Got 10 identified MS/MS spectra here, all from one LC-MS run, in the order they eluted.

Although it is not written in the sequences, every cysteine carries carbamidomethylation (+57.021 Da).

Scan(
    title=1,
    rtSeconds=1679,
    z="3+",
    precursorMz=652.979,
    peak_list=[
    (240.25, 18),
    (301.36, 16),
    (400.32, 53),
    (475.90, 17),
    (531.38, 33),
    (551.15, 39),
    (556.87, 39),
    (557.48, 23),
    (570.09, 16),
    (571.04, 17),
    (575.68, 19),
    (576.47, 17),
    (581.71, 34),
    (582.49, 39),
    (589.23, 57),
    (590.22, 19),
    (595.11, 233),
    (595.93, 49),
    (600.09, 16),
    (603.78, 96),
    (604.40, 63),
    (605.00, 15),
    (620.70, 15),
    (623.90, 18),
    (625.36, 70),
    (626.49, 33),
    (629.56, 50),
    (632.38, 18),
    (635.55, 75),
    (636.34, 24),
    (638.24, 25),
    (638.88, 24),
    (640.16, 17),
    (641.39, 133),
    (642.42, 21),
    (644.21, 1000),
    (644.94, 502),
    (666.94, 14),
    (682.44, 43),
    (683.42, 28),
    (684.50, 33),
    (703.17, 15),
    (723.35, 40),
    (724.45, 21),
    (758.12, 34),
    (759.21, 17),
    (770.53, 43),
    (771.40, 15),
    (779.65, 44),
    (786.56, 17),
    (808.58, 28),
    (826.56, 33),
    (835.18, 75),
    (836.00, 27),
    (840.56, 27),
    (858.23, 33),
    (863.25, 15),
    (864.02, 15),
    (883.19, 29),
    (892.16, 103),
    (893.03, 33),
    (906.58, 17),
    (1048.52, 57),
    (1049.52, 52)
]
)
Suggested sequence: SSGGPGFRQDQGTGPQPQR (confident)
Chemical formula: C80H125N29O29 | Share of listed intensity explained: 19%
What each peak is:
595.11: y17+++
892.16: y17++ or b18++
835.18: y15++
625.36: y5
400.32: y3
779.65: b16++
682.44: y6
758.12: y13++
684.50: y12++
626.49: y5 13C
840.56: y8

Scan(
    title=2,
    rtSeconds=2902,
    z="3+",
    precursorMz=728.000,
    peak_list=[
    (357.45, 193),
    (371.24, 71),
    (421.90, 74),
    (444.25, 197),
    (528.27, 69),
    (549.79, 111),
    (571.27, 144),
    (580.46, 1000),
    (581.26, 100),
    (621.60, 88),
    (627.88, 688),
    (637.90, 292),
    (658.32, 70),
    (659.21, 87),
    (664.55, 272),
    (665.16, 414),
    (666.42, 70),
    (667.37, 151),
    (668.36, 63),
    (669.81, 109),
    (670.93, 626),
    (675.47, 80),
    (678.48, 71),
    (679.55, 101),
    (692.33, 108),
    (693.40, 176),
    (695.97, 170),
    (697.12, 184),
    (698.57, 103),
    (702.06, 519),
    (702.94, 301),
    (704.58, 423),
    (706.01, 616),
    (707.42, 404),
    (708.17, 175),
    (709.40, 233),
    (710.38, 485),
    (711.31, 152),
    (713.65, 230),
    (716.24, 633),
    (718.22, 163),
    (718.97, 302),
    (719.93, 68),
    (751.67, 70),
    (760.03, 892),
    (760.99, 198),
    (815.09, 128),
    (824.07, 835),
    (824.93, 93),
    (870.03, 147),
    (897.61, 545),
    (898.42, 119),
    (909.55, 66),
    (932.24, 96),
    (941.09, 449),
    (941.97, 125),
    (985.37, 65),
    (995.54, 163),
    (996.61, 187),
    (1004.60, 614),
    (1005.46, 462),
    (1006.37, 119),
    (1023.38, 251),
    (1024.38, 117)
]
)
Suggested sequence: ATESFKDEDTSEELRPGDR (confident)
Chemical formula: C89H140N26O38 | Share of listed intensity explained: 49% | Protein: Major vault protein (CGI_10024475, K1QQR1)
What each peak is:
580.46: y10++
760.03: y13++
824.07: y14++
627.88: y16+++
670.93: b12++ or y17+++
1004.60: b18++
897.61: y15++
941.09: y16++
704.58: y18+++
637.90: y11++
664.55: b6
1023.38: b9
713.65: y6
444.25: y4
357.45: y6++
870.03: b15++
1024.38: b9 13C
421.90: y7++
371.24: b4-H2O
909.55: b16-H2O++

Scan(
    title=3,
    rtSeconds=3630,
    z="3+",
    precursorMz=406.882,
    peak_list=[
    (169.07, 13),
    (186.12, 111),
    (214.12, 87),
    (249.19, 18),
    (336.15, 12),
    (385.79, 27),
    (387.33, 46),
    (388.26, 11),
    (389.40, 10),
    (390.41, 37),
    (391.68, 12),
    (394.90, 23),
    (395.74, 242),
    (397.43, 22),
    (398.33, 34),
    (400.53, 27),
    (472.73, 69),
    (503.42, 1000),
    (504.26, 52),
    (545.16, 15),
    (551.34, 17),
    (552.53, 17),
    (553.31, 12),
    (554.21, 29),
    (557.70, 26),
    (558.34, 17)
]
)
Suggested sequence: NVPELKFEDK (probable)
Chemical formula: C55H87N13O18 | Share of listed intensity explained: 62%
What each peak is:
503.42: y8++
186.12: a2
214.12: b2
390.41: y6++

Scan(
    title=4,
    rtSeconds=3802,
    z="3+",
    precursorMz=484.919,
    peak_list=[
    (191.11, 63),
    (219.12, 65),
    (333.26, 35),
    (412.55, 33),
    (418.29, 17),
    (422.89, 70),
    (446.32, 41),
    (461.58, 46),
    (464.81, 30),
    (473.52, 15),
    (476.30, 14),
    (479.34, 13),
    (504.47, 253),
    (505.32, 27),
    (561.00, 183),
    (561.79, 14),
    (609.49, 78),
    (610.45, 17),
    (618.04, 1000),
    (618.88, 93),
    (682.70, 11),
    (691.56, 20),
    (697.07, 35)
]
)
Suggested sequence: AFNLYANVRPCK (probable)
Chemical formula: C65H101N19O17S | Share of listed intensity explained: 82%
What each peak is:
618.04: y10++
504.47: y8++
561.00: y9++
422.89: y7++
219.12: b2
191.11: a2
461.58: y11+++
446.32: b4
333.26: b3
412.55: y10+++

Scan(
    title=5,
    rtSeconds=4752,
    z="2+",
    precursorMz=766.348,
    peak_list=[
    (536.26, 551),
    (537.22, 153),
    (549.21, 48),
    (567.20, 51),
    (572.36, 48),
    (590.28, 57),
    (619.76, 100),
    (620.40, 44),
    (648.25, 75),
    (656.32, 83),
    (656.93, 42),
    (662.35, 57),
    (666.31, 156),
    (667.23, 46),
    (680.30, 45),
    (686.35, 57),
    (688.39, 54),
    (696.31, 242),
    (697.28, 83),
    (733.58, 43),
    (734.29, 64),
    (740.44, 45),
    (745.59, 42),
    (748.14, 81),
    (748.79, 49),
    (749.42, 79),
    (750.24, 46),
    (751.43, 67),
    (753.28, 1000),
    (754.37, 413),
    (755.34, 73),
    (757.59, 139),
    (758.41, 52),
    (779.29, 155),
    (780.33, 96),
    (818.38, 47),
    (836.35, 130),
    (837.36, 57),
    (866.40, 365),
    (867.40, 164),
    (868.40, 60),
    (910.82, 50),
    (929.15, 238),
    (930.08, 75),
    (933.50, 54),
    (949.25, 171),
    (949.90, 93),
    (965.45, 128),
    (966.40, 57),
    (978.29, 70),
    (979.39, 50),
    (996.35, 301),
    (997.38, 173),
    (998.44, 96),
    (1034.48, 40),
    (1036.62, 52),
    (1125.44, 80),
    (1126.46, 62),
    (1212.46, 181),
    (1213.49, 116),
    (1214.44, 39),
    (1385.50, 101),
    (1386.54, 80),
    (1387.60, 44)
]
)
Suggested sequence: GYVSCVLGCPYEK (confident)
Chemical formula: C67H102N16O21S2 | Share of listed intensity explained: 72%
What each peak is:
753.28: y6
536.26: y4
754.37: y6 13C
866.40: y7
996.35: b9
696.31: y5
1212.46: y10
997.38: b9 13C
867.40: y7 13C
666.31: b6
779.29: b7
537.22: y4 13C
757.59: precursor-H2O++
836.35: b8
965.45: y8
1213.49: y10 13C
1385.50: b12
780.33: b7 13C
656.32: y11++
697.28: y5 13C
1125.44: y9
1386.54: b12 13C
648.25: b6-H2O
978.29: b9-H2O
1126.46: y9 13C
837.36: b8 13C
966.40: y8 13C
567.20: b5
979.39: b9-H2O 13C
549.21: b5-H2O
818.38: b8-H2O
667.23: b6 13C

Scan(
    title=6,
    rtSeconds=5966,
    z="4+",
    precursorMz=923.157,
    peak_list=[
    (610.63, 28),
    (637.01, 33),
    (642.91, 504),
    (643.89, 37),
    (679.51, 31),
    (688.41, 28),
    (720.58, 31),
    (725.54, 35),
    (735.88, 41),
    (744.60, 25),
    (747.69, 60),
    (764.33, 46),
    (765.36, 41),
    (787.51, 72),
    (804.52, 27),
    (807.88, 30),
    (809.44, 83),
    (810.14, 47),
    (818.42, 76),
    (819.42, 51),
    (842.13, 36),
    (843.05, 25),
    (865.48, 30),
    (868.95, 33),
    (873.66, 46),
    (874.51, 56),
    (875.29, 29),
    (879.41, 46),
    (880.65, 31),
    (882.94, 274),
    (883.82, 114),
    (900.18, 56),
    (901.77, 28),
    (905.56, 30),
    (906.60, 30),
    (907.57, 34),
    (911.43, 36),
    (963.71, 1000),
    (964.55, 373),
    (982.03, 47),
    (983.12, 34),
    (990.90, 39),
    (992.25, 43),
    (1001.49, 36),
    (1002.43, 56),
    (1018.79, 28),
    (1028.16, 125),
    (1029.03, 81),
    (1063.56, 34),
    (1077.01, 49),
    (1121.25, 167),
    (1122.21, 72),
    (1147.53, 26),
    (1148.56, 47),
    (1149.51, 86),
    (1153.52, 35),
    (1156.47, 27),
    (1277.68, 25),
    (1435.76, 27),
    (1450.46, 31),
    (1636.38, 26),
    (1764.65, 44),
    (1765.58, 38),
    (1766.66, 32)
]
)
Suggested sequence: KPDDWDDEM[Oxidation]DGEWEPPQIDNPEYKGEWKPK (probable)
Chemical formula: C164H229N39O57S | Share of listed intensity explained: 48%
What each peak is:
963.71: y16++
642.91: y16+++
882.94: b14++
1121.25: y18++
1028.16: y17++
809.44: b13-H2O++
1148.56: b9
1764.65: b14
1765.58: b14 13C
1001.49: b8
1147.53: y9-NH3
744.60: y6

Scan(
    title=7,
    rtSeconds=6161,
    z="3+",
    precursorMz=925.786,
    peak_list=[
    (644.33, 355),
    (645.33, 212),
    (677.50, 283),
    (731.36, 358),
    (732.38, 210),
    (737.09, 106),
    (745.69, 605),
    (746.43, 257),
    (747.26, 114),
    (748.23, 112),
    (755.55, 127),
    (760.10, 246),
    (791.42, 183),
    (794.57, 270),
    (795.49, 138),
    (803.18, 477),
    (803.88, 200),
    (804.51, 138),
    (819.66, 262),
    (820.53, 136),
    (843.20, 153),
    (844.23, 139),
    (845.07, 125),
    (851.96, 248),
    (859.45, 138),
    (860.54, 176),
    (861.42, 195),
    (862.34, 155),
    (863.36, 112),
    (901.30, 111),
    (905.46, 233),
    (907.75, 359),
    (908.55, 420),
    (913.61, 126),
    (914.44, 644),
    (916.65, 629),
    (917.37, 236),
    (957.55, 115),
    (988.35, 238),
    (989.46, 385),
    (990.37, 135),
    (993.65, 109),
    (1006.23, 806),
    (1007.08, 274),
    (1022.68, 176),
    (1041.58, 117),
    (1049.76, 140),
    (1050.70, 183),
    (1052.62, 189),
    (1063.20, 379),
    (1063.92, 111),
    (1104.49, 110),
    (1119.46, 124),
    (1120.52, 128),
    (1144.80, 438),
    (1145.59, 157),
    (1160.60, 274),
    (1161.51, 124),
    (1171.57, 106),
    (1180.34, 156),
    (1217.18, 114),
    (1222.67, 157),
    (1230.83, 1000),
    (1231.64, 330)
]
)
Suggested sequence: WETAYNPLYKPATSTFNNPTFGQK (confident)
Chemical formula: C129H183N31O38 | Share of listed intensity explained: 29% | Protein: Integrin beta (A0A8W8M8K1)
What each peak is:
1230.83: y22++
1006.23: y18++
1144.80: y20++
1063.20: y19++
677.50: y6
819.66: y15++
905.46: y8
1052.62: y9
791.42: y7
1222.67: b21++ or y11-H2O
1180.34: y21++
1120.52: b9-H2O
755.55: y14++
957.55: y17++ or b8-H2O

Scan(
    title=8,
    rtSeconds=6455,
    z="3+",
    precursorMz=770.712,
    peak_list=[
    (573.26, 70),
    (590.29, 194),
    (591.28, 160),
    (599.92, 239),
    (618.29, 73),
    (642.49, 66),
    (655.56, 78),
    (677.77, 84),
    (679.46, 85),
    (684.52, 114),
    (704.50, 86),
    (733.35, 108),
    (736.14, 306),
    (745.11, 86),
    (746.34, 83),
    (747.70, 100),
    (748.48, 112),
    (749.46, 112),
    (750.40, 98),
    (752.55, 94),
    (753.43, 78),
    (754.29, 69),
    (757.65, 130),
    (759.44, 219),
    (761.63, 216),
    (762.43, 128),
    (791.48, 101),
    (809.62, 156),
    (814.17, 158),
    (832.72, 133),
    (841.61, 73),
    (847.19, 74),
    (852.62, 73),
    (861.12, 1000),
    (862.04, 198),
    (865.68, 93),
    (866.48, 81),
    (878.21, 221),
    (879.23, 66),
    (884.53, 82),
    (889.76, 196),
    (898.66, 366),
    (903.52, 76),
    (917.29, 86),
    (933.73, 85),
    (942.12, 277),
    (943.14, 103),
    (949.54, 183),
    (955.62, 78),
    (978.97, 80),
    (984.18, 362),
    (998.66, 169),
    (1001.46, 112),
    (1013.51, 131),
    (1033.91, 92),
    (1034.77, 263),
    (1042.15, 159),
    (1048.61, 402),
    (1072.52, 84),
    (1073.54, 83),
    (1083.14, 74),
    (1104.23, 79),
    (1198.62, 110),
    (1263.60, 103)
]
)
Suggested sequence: YGQQLPESPEPLQIEQYYK (probable)
Chemical formula: C106H156N24O34 | Share of listed intensity explained: 15%
What each peak is:
861.12: y14++
590.29: b5
704.50: y11++
903.52: b8
573.26: b5-NH3

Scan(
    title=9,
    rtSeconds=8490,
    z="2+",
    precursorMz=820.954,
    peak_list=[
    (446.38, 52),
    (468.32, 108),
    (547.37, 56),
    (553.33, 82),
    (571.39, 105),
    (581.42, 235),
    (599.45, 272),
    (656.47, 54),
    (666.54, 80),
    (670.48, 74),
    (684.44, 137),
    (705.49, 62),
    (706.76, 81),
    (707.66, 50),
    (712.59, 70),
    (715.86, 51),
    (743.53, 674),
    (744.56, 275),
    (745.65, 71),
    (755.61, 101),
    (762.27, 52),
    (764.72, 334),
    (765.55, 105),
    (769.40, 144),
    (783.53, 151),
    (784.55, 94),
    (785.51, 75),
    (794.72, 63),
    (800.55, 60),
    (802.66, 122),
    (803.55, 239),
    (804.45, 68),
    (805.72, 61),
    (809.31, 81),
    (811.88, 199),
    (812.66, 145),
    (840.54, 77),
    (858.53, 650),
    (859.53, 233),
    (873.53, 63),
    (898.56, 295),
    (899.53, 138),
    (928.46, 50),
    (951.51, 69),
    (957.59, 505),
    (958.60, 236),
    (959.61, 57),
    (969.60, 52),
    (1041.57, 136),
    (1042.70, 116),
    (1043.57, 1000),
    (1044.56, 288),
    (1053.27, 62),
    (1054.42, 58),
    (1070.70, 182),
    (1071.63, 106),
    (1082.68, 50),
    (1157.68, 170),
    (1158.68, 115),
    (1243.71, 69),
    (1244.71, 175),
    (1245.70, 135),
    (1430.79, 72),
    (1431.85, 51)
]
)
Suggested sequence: LPWSSLVDPVTSLAR (confident)
Chemical formula: C75H121N19O22 | Share of listed intensity explained: 55% | Protein: Gamma-glutamyltranspeptidase 1 (A0A8W8LF55)
What each peak is:
743.53: y7
858.53: y8
957.59: y9
764.72: y14++
898.56: b8
744.56: y7 13C
958.60: y9 13C
859.53: y8 13C
811.88: precursor-H2O++
1070.70: y10
1244.71: y12
1157.68: y11
783.53: b7
899.53: b8 13C
684.44: b6
1245.70: y12 13C
1158.68: y11 13C
1071.63: y10 13C
571.39: b5
784.55: b7 13C
553.33: b5-H2O
666.54: b6-H2O
840.54: y8-H2O
1430.79: y13
547.37: y5
656.47: a6
446.38: y4
715.86: y13++
1431.85: y13 13C

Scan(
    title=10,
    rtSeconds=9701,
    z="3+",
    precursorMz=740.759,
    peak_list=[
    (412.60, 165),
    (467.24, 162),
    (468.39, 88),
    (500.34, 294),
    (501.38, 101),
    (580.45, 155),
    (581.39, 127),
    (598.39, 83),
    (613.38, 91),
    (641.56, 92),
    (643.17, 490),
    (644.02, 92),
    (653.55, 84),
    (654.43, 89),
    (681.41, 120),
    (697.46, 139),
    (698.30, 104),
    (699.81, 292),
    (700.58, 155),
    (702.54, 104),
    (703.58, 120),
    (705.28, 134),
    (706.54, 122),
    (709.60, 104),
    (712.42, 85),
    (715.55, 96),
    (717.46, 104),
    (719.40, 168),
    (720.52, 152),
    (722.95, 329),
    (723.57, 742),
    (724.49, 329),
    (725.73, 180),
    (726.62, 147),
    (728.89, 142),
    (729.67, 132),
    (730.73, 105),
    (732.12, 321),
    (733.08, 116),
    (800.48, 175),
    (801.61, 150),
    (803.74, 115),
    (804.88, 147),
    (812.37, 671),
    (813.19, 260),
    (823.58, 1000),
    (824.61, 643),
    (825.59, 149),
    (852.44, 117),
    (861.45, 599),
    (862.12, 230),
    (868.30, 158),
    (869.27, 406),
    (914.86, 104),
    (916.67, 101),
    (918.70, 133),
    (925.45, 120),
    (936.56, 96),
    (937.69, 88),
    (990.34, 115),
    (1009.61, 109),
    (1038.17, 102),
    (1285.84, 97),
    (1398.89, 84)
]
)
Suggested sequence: EIEILPAIEYLLPLLNPNR (probable)
Chemical formula: C104H170N24O29 | Share of listed intensity explained: 34%
What each peak is:
823.58: y7
812.37: y14++
824.61: y7 13C
861.45: b15++ or b8-H2O
643.17: b11++
500.34: y4
467.24: b4-H2O
925.45: y16++
501.38: y4 13C
936.56: y8
613.38: y5
598.39: b5

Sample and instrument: Species: Magallana gigas. The study asks how hypoxia-reoxygenation stress changes mitochondrial function and the mitochondrial proteome and phosphoproteome of the hypoxia-tolerant Pacific oyster. Gill mitochondria from oysters exposed to normoxia (control), 24 h hypoxia, or hypoxia followed by 1 h reoxygenation were analysed. Total mitochondrial proteome (n=3 per condition) and phosphoprotein-enriched fractions (n=5 per condition) were measured. Experimental condition: material: gill mitochondria; extract: phosphoprotein-enriched mitochondrial proteins. Proteins were proteolysed with trypsin. Fragmentation | CID. Expect fragment mass errors of up to 0.5 m/z.